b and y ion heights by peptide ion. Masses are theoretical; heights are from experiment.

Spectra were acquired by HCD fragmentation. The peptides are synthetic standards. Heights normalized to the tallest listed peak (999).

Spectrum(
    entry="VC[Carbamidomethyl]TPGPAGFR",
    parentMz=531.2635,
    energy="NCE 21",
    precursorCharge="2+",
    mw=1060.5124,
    MZ=[175.119, 260.106, 274.153, 351.190, 361.154, 379.209, 401.714, 481.729, 547.299, 604.320, 701.373, 802.421, 962.451],
    RelativeIntensity=[30, 490, 9, 71, 450, 12, 203, 132, 57, 49, 999, 589, 10],
    label=["y1", "b2", "y5²⁺", "y7²⁺", "b3", "y3", "y8²⁺", "y9²⁺", "y5", "y6", "y7", "y8", "y9"]
)

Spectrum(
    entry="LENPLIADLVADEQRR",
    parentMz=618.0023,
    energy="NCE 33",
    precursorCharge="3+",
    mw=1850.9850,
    MZ=[175.119, 243.134, 294.664, 357.177, 454.230, 459.279, 493.773, 551.286, 586.805, 588.321, 643.347, 699.889, 703.348, 748.415, 805.436, 869.958, 986.538],
    RelativeIntensity=[89, 378, 20, 87, 13, 22, 192, 80, 282, 105, 341, 178, 16, 999, 715, 189, 35],
    label=["y1", "b2", "y4²⁺", "b3", "b4", "y3", "y8²⁺", "y9²⁺", "y10²⁺", "y4", "y11²⁺", "y12²⁺", "y5", "y13²⁺", "y14²⁺", "y15²⁺", "y8"]
)

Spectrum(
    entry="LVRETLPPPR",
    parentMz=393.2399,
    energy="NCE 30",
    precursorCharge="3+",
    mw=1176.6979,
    MZ=[175.119, 185.116, 185.134, 213.160, 233.642, 249.655, 272.172, 300.179, 369.224, 466.277, 483.280, 498.303, 502.300, 532.814, 599.351, 712.435],
    RelativeIntensity=[219, 38, 3, 8, 380, 5, 113, 21, 508, 999, 36, 49, 8, 42, 444, 214],
    label=["y1", "y3²⁺", "b3²⁺", "b2", "y4²⁺", "b4²⁺", "y2", "b5²⁺", "y3", "y4", "y8²⁺", "b4", "b9²⁺", "y9²⁺", "b5", "b6"]
)

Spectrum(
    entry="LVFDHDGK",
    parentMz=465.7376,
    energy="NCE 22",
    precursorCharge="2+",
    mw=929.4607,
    MZ=[147.113, 204.134, 213.160, 319.161, 359.661, 360.228, 409.196, 456.220, 475.255, 571.247, 612.314, 718.315, 727.341, 817.384],
    RelativeIntensity=[13, 137, 365, 14, 158, 11, 120, 80, 19, 73, 16, 999, 124, 72],
    label=["y1", "y2", "b2", "y3", "y6²⁺", "b3", "y7²⁺", "y4", "b4", "y5", "b5", "y6", "b6", "y7"]
)

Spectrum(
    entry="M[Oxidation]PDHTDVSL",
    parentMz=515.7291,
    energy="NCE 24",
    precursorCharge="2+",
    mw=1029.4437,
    MZ=[132.102, 219.134, 245.095, 318.202, 357.132, 406.666, 450.182, 497.181, 598.229, 713.256, 786.363, 812.324, 883.416, 899.356],
    RelativeIntensity=[364, 922, 11, 30, 131, 272, 615, 30, 26, 225, 19, 999, 46, 455],
    label=["y1", "y2", "b2", "y3", "b6²⁺", "b7²⁺", "b8²⁺", "b4", "b5", "b6", "y7", "b7", "y8", "b8"]
)

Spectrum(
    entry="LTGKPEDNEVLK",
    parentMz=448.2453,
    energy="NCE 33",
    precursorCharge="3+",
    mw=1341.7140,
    MZ=[147.113, 215.139, 260.197, 359.265, 472.240, 536.288, 542.269, 564.798, 602.351, 615.322, 717.378, 846.420, 943.473],
    RelativeIntensity=[237, 72, 125, 37, 333, 134, 44, 80, 68, 246, 71, 66, 999],
    label=["y1", "b2", "y2", "y3", "y8²⁺", "y9²⁺", "b10²⁺", "y10²⁺", "y5", "y11²⁺", "y6", "y7", "y8"]
)

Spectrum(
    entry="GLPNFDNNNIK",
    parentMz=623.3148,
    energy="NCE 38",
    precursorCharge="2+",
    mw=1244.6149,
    MZ=[147.113, 171.113, 260.197, 374.240, 488.283, 538.262, 602.326, 717.353, 864.421, 978.464, 1075.517],
    RelativeIntensity=[460, 84, 206, 253, 223, 89, 592, 510, 858, 999, 187],
    label=["y1", "b2", "y2", "y3", "y4", "y9²⁺", "y5", "y6", "y7", "y8", "y9"]
)

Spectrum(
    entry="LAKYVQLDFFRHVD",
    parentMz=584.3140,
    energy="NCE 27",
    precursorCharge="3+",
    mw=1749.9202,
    MZ=[134.045, 185.128, 233.113, 313.223, 352.211, 410.709, 466.266, 468.222, 476.287, 524.764, 526.273, 575.355, 588.793, 638.328, 673.342, 691.385, 703.414, 719.859, 759.914, 783.907, 819.425, 820.410, 931.525, 935.437, 1048.521, 1176.580, 1275.648],
    RelativeIntensity=[147, 292, 182, 129, 112, 349, 98, 147, 151, 101, 112, 208, 141, 388, 182, 107, 172, 999, 649, 886, 574, 489, 132, 348, 169, 83, 60],
    label=["y1", "b2", "y2", "b3", "b6²⁺", "y6²⁺", "b8²⁺", "y7²⁺", "b4", "y8²⁺", "y4", "b5", "y9²⁺", "y10²⁺", "y5", "b11²⁺", "b6", "y11²⁺", "b12²⁺", "y12²⁺", "y13²⁺", "y6", "b8", "y7", "y8", "y9", "y10"]
)

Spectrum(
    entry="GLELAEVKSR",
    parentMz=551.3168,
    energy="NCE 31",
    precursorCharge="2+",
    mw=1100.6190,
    MZ=[171.113, 175.119, 262.151, 300.155, 309.682, 345.201, 390.246, 401.743, 413.239, 466.264, 484.277, 489.314, 522.806, 613.319, 618.357, 689.394, 712.388, 802.478, 927.515, 931.521],
    RelativeIntensity=[557, 59, 112, 561, 16, 130, 184, 286, 99, 348, 53, 313, 64, 36, 523, 999, 13, 497, 7, 326],
    label=["b2", "y1", "y2", "b3", "y5²⁺", "y6²⁺", "y3", "y7²⁺", "b4", "y8²⁺", "b5", "y4", "y9²⁺", "b6", "y5", "y6", "b7", "y7", "b9", "y8"]
)

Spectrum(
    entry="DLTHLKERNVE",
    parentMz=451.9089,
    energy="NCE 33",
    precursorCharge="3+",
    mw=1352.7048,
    MZ=[148.060, 229.118, 247.129, 330.166, 387.709, 444.251, 467.225, 497.277, 512.780, 517.273, 554.299, 563.304, 580.309, 603.833, 619.846, 646.315, 774.410, 887.495],
    RelativeIntensity=[444, 169, 34, 22, 20, 69, 16, 36, 535, 110, 214, 999, 23, 45, 55, 246, 428, 546],
    label=["y1", "b2", "y2", "b3", "y6²⁺", "y7²⁺", "b4", "b8²⁺", "y8²⁺", "y4", "b9²⁺", "y9²⁺", "b5", "b10²⁺", "y10²⁺", "y5", "y6", "y7"]
)

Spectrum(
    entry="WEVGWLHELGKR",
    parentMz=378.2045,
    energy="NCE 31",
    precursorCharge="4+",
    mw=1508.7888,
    MZ=[152.111, 175.119, 180.621, 237.163, 247.145, 284.840, 301.685, 303.214, 316.129, 346.866, 360.235, 365.873, 370.214, 398.896, 415.198, 426.756, 472.219, 473.319, 519.796, 548.307, 597.841, 602.362, 739.421, 852.505],
    RelativeIntensity=[1, 186, 14, 36, 64, 31, 10, 30, 37, 17, 192, 37, 999, 8, 7, 499, 8, 267, 70, 360, 25, 420, 204, 63],
    label=["y2²⁺", "y1", "y3²⁺", "y4²⁺", "y6³⁺", "y7³⁺", "y5²⁺", "y2", "b2", "y8³⁺", "y3", "y9³⁺", "y6²⁺", "y10³⁺", "b3", "y7²⁺", "b4", "y4", "y8²⁺", "y9²⁺", "y10²⁺", "y5", "y6", "y7"]
)

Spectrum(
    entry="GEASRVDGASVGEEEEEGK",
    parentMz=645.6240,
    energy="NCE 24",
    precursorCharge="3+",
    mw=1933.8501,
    MZ=[147.113, 187.071, 204.134, 258.108, 333.177, 425.177, 453.688, 462.219, 465.717, 503.222, 543.762, 546.738, 591.262, 600.310, 608.284, 715.337, 720.305, 772.358, 839.382, 843.396, 849.347, 874.900, 906.369, 930.428, 1005.437, 1029.496, 1086.517, 1092.469],
    RelativeIntensity=[23, 123, 66, 19, 44, 21, 48, 40, 146, 125, 46, 66, 99, 31, 35, 61, 216, 37, 47, 182, 184, 180, 999, 261, 114, 99, 35, 61],
    label=["y1", "b2", "y2", "b3", "y3", "y7²⁺", "y8²⁺", "y4", "b10²⁺", "y9²⁺", "b12²⁺", "y10²⁺", "y5", "b6", "b13²⁺", "b7", "y6", "b8", "y16²⁺", "b9", "y7", "y17²⁺", "y8", "b10", "y9", "b11", "b12", "y10"]
)